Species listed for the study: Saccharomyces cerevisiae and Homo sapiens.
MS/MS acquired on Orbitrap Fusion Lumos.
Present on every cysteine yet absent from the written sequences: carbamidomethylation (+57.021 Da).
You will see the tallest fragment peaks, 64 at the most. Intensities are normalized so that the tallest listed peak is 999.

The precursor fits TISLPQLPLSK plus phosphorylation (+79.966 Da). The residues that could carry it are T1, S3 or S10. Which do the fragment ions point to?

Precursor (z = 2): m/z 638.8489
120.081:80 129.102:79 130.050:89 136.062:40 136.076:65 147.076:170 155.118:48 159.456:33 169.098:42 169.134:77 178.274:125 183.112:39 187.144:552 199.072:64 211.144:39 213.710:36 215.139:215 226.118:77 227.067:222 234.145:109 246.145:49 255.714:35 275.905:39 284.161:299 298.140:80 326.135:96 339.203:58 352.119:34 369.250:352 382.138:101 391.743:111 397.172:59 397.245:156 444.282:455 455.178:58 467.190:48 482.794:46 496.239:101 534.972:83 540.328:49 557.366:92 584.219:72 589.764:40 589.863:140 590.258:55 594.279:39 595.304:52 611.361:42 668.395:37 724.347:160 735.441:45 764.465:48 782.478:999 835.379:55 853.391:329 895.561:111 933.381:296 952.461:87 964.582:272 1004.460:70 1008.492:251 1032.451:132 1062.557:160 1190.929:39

The site is S3: TIS(ph)LPQLPLSK. Putting the modification on S3 matches b2 at 215.139 and y9 at 1062.557; putting it on T1 does not. S3 fits y7++ at 391.743, y4 at 444.282 and y7 at 782.478; the alternative, S10, fails to.

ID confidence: 99%
Fragment assignments:
- y2, 234.145
- y4, 444.282
- y5, 557.366
- y7, 782.478
- y7++, 391.743
- y8, 895.561
- y9, 1062.557
- b2, 215.139
- b3, 382.138
- y1-H2O, 129.102
- y6-NH3, 668.395
- y7-H2O, 764.465
- y9-H3PO4, 964.582
- y9-H3PO4++, 482.794
- b3-H3PO4, 284.161
- b4-H3PO4, 397.245
- b7-H3PO4, 735.441
- a2, 187.144
- p-H3PO4++, 589.863
- int LP, 211.144
- int PQ, 226.118
- int LPQ, 339.203